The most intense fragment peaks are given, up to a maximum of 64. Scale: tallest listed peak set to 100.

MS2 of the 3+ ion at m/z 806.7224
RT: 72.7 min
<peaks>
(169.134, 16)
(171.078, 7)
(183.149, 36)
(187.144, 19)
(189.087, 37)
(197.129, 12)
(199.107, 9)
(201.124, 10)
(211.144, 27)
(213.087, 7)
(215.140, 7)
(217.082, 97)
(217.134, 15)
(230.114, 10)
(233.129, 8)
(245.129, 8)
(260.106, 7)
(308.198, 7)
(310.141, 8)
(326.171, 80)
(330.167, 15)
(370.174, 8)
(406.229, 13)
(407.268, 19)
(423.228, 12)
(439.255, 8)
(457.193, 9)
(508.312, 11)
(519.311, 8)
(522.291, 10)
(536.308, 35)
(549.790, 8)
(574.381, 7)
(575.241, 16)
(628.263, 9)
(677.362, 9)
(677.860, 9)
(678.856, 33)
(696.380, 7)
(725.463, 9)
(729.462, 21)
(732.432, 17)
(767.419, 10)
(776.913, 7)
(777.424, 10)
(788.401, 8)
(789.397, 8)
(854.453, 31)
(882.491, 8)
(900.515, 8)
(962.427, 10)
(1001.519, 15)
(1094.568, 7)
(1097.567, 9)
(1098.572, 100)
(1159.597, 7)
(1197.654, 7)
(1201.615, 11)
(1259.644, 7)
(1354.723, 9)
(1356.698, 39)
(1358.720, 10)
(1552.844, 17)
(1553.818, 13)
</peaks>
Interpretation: TQSAPNFTDMQVPFSATMSPVR[Label:13C(6)]
How sure: probable, 90%
Calculated mass: 2417.1451 Da
Cleavages seen: 7 of 21
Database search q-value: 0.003
Matched peaks: 213.087 = b2-NH3 | 230.114 = b2 | 370.174 = b4-H2O | 549.790 = y10 2+ | 696.380 = y6 | 767.419 = y7 | 854.453 = y8 | 962.427 = b9 | 1001.519 = y9 | 1098.572 = y10

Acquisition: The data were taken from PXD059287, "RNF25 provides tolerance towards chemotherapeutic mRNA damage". The specimen is from Homo sapiens. The sample: strain: HAP1; material: cells; dose: 5 µM; time: 4 hours; extract: diGly (ubiquitin remnant) peptide enrichment. Enzyme: trypsin. Note that the data were acquired on Q Exactive Plus with HCD fragmentation.